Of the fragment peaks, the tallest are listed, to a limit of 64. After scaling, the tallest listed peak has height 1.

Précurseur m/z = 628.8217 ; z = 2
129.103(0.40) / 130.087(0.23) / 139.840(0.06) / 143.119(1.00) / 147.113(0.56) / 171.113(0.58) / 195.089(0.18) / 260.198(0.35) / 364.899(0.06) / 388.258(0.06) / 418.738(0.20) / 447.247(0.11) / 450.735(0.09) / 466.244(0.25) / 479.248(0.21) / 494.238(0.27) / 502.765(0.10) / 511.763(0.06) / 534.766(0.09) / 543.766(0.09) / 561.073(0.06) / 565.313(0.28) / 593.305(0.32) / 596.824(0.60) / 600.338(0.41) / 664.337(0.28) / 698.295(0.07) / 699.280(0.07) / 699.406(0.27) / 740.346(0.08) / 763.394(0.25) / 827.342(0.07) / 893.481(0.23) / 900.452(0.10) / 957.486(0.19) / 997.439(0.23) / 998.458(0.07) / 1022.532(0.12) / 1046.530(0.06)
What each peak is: {"y1-H2O": 129.103, "y1-NH3": 130.087, "a2": 143.119, "y1": 147.113, "b2": 171.113, "GH internal": 195.089, "y2": 260.198, "y3": 388.258, "y7-CH4SO(2+)": 418.738, "y8-CH4SO(2+)": 447.247, "y7(2+)": 450.735, "a5": 466.244, "y8(2+)": 479.248, "b5": 494.238, "y9-H2O(2+)": 534.766, "y9(2+)": 543.766, "a6": 565.313, "b6": 593.305, "precursor-CH4SO(2+)": 596.824, "y5-CH4SO": 600.338, "y5": 664.337, "y6-CH4SO": 699.406, "b7": 740.346, "y6": 763.394, "y8-CH4SO": 893.481, "y7": 900.452, "y8": 957.486, "b9": 997.439, "y9-CH4SO": 1022.532, "b10-CH4SO": 1046.530}
What it could be:
1. GLEGHVM[Oxidation]EQLK - almost certain, 99%
PTMs: oxidation on M7
Chemical formula: C53H89N15O18S
Intensity explained: 93%
Bond coverage: 9 of 10
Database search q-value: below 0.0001
Observed mass: 1255.629 Da
Stretches of unproven order: G1-L2

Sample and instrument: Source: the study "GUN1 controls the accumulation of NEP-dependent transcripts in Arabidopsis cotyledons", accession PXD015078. Sample: Arabidopsis thaliana. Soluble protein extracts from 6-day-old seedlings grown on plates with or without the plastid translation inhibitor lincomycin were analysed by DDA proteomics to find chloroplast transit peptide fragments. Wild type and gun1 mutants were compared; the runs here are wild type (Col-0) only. Sample conditions: strain: Col-0; genotype: wild type; material: seedlings (cotyledons); treatment: none (no lincomycin); time: 6 days after sowing; extract: soluble protein fraction. The protein sample was treated with trypsin for digestion. MS/MS acquired on Q Exactive.